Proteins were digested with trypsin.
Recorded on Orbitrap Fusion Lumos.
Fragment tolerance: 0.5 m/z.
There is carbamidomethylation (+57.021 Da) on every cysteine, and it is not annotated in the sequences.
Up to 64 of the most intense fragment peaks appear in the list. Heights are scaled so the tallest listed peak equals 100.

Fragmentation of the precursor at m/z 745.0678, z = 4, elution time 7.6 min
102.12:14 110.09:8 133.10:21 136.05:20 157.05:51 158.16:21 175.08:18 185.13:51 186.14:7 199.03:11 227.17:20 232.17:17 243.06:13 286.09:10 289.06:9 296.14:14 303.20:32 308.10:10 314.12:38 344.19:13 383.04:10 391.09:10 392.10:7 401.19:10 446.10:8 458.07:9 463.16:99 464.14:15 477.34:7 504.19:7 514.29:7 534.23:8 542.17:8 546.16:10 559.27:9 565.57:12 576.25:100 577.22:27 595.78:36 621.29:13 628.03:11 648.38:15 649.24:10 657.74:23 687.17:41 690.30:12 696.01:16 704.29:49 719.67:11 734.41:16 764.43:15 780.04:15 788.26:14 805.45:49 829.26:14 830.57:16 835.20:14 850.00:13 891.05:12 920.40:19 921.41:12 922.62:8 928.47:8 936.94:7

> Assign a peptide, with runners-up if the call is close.
SPESGYIEVEHCHGECVSDTQLCGAR, 99%

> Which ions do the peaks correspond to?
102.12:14[none] 110.09:8[H immonium] 133.10:21[none] 136.05:20[Y immonium] 157.05:51[a2 or y1-H2O] 158.16:21[none] 175.08:18[y1] 185.13:51[b2] 186.14:7[none] 199.03:11[none] 227.17:20[none] 232.17:17[y4++] 243.06:13[none] 286.09:10[a3 or y3-NH3] 289.06:9[none] 296.14:14[b3-H2O] 303.20:32[y3] 308.10:10[none] 314.12:38[b3] 344.19:13[none] 383.04:10[none] 391.09:10[none] 392.10:7[none] 401.19:10[b4] 446.10:8[y4-NH3] 458.07:9[none] 463.16:99[y4] 464.14:15[y4 13C] 477.34:7[none] 504.19:7[y9++] 514.29:7[none] 534.23:8[none] 542.17:8[none] 546.16:10[none] 559.27:9[y5-NH3] 565.57:12[none] 576.25:100[y5] 577.22:27[y5 13C] 595.78:36[none] 621.29:13[b6] 628.03:11[none] 648.38:15[none] 649.24:10[none] 657.74:23[none] 687.17:41[none] 690.30:12[none] 696.01:16[none] 704.29:49[y6] 719.67:11[none] 734.41:16[b7] 764.43:15[none] 780.04:15[none] 788.26:14[none] 805.45:49[y7] 829.26:14[none] 830.57:16[none] 835.20:14[none] 850.00:13[none] 891.05:12[none] 920.40:19[y8] 921.41:12[y8 13C] 922.62:8[none] 928.47:8[none] 936.94:7[none]

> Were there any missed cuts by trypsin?
There are none.

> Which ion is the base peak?
m/z 576.25 is assigned as y5, that is, the last 5 residues (LCGAR), charge 1+.